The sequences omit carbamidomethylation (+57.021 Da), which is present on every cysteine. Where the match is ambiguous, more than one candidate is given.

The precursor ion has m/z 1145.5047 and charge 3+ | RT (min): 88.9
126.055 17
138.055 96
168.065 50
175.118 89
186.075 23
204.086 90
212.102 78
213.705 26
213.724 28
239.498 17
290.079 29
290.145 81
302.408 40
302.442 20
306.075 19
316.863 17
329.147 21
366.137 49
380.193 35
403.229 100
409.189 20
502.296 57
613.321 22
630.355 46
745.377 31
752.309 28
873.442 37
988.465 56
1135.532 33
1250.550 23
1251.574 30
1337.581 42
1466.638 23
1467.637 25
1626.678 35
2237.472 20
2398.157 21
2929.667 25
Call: LVPNPAQEDSNSDGVGDICESDFDQDQVIDR, 0.90
Molecular formula: C140H216N40O59S | Precursor error: +2.1 ppm | Bond coverage: 13 of 30 | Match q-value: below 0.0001 | Precursor neutral mass: 3433.492 Da
What each peak is: 403.229 y3; 175.118 y1; 290.145 y2; 212.102 internal-PN; 502.296 y4; 988.465 y8; 630.355 y5; 1337.581 y11; 873.442 y7; 1626.678 y13; 380.193 internal-PNPA; 1135.532 y9; 745.377 y6; 290.079 internal-CE; 1467.637 y12 iso1; 1466.638 y12; 1250.550 y10; 613.321 y5-NH3; 329.147 internal-AQE

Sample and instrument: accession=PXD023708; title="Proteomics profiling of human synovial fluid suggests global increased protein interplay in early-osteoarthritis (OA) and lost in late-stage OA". The sample originates from Homo sapiens. Sample conditions: material: synovial fluid; clinical group: knee osteoarthritis. The digesting enzyme was trypsin. Acquisition: HCD on Q Exactive HF-X.